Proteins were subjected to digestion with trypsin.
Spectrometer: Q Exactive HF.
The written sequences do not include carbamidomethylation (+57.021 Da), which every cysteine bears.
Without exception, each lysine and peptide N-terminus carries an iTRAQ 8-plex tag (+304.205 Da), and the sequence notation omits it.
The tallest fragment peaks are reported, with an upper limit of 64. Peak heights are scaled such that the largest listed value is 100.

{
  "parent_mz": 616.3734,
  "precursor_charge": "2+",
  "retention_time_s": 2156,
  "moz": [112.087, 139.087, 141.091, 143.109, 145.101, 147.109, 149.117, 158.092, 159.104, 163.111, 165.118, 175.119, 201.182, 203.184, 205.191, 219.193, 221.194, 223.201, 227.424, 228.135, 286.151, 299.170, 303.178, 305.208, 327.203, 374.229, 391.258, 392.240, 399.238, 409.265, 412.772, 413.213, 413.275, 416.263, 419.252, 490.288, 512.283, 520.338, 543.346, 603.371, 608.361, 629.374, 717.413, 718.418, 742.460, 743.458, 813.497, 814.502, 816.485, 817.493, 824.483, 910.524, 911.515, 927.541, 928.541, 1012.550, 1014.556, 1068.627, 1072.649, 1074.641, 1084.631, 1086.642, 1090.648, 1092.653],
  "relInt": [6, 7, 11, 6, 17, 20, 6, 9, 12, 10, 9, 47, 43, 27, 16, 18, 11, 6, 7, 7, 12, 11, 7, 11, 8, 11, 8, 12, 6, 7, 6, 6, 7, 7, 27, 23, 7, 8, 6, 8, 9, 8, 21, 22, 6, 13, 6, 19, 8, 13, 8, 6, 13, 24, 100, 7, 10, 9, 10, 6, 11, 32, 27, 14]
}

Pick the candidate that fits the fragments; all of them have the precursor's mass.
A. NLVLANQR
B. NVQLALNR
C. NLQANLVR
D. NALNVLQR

D
Matched ions (b and y): 4 for A, 3 for B, 3 for C and 11 for D.

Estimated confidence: 99%
Fragment assignments: 175.119 [y1], 419.252 [b1], 490.288 [b2], 717.413 [b4], 286.151 [y2-NH3], 299.170 [ALN internal], 158.092 [y1-NH3], 629.374 [y5], 391.258 [a1], 816.485 [b5], 327.203 [LNV internal], 603.371 [b3], 303.178 [y2], 416.263 [y3], 813.497 [y7], 399.238 [y3-NH3], 112.087 [imm. R-NH3], 742.460 [y6]